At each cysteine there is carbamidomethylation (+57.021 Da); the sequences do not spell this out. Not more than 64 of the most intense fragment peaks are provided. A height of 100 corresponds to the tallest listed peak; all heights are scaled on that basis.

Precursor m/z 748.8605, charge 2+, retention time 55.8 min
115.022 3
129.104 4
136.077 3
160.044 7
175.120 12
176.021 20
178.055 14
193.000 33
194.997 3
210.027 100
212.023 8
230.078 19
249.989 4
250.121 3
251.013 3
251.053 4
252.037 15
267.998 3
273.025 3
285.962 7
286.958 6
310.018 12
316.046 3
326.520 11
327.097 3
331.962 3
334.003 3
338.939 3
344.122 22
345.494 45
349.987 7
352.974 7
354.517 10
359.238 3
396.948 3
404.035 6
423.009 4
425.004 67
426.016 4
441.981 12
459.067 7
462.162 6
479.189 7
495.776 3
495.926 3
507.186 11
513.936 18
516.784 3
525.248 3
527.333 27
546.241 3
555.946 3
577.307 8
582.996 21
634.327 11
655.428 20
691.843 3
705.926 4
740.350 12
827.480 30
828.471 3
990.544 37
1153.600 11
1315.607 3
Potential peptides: {"NDNYYGDKPALAR": 0.99}
Modifications: none; Formula: C65H97N19O22; Calculated mass: 1495.7056 Da; Precursor mass error: +0.6 ppm; Share of listed intensity explained: 32%
Assignments:
115.022 3 n/a
129.104 4 n/a
136.077 3 Y immonium
160.044 7 n/a
175.120 12 y1
176.021 20 n/a
178.055 14 n/a
193.000 33 n/a
194.997 3 n/a
210.027 100 n/a
212.023 8 n/a
230.078 19 b2
249.989 4 n/a
250.121 3 n/a
251.013 3 n/a
251.053 4 n/a
252.037 15 n/a
267.998 3 n/a
273.025 3 n/a
285.962 7 n/a
286.958 6 n/a
310.018 12 n/a
316.046 3 n/a
326.520 11 n/a
327.097 3 b3-NH3
331.962 3 n/a
334.003 3 n/a
338.939 3 n/a
344.122 22 b3
345.494 45 n/a
349.987 7 n/a
352.974 7 n/a
354.517 10 n/a
359.238 3 y3
396.948 3 n/a
404.035 6 n/a
423.009 4 n/a
425.004 67 n/a
426.016 4 n/a
441.981 12 n/a
459.067 7 n/a
462.162 6 n/a
479.189 7 a4
495.776 3 y9^2
495.926 3 n/a
507.186 11 b4
513.936 18 n/a
516.784 3 n/a
525.248 3 n/a
527.333 27 y5
546.241 3 n/a
555.946 3 n/a
577.307 8 y10^2
582.996 21 n/a
634.327 11 y11^2
655.428 20 y6
691.843 3 y12^2
705.926 4 n/a
740.350 12 p-NH3^2
827.480 30 y8
828.471 3 n/a
990.544 37 y9
1153.600 11 y10
1315.607 3 n/a

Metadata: The proteins were cleaved with trypsin. These spectra were measured on Q Exactive.